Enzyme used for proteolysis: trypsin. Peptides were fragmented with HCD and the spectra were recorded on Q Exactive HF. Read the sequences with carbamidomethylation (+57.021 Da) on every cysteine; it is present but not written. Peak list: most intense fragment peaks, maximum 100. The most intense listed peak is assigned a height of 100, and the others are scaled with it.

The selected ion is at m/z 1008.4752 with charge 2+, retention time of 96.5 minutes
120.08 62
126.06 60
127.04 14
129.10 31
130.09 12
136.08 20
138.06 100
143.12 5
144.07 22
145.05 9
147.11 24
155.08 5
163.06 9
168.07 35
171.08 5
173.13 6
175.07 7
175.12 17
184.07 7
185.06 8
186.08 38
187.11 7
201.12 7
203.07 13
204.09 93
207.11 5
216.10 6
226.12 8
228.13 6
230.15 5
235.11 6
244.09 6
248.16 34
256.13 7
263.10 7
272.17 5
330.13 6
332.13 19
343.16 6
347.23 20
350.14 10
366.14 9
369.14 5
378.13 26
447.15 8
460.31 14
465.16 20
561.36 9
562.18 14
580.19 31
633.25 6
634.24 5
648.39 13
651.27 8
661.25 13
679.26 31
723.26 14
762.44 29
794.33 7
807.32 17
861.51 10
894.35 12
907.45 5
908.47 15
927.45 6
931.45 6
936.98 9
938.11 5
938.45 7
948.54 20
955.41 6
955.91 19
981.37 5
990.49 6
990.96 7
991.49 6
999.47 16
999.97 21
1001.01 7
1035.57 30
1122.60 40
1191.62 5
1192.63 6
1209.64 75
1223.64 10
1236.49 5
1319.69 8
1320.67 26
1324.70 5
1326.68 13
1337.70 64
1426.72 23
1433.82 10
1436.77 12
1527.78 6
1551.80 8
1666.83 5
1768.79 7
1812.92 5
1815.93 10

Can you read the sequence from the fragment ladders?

Precursor m/z 1008.4752, charge 2+, neutral mass 2014.936 Da.

We read the y series from the C-terminus, starting from water plus a proton (19.018):
y1 147.11: +128.09 = K
y2 248.16: +101.05 = T
y3 347.23: +99.07 = V
y4 460.31: +113.08 = L/I
y5 561.36: +101.05 = T
y6 648.39: +87.03 = S
y7 762.44: +114.05 = N
y8 861.51: +99.07 = V
y9 948.54: +87.03 = S
y10 1035.57: +87.03 = S
y11 1122.60: +87.03 = S
y12 1209.64: +87.04 = S
y13 1337.70: +128.06 = Q
y14 1436.77: +99.07 = V
y15 1551.80: +115.03 = D
Taking the last y ion from MH+ leaves 464.14 = a gap (residues unknown)

Start at 1.007 (a proton) and follow the b series from the N-terminus:
b2 203.07: +202.06 = a gap (could be A + M, or D + S, in either order)
b3 350.14: +147.07 = F
b4 465.16: +115.02 = D
b5 580.19: +115.03 = D
b6 679.26: +99.07 = V
b7 807.32: +128.06 = Q
b8 894.35: +87.03 = S
b 1768.79: +874.44 = a gap (residues unknown)
MH+ - H2O - last b ion: 229.14 = a gap (could be K + T, in either order)

These singly charged ions give only part of the sequence: (202.06 Da)FDDVQSSSSVNSTLVTK. I and L are not distinguished.

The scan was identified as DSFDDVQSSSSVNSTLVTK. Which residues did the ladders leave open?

DS weighs 202.059, for the gap of 202.06.
The whole peptide comes to 2014.933 Da, against 2014.936 measured.

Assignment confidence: secure
Annotation:
1209.64: y12
1337.70: y13
120.08: imm. F
1122.60: y11
248.16: y2
679.26: b6
580.19: b5
129.10: y1-H2O
1035.57: y10
762.44: y7
1320.67: y13-NH3
378.13: internal FDD
147.11: y1
999.97: precursor-NH3^2+
347.23: y3
948.54: y9
465.16: b4
332.13: b3-H2O
807.32: b7
999.47: precursor-H2O^2+
460.31: y4
562.18: b5-H2O
203.07: b2
661.25: b6-H2O
648.39: y6
894.35: b8
1436.77: y14
130.09: y1-NH3
861.51: y8
350.14: b3
561.36: y5
1551.80: y15
447.15: b4-H2O
185.06: b2-H2O
1319.69: y13-H2O
201.12: internal VT
263.10: internal FD
175.07: a2
187.11: internal SV
1768.79: b17
330.13: internal DDV
228.13: internal VQ
216.10: internal QS
1192.63: y12-H2O isotope
343.16: internal DVQ
235.11: internal SF
173.13: internal VT-CO
1191.62: y12-H2O
230.15: y2-H2O
207.11: internal SF-CO
907.45: y17^2+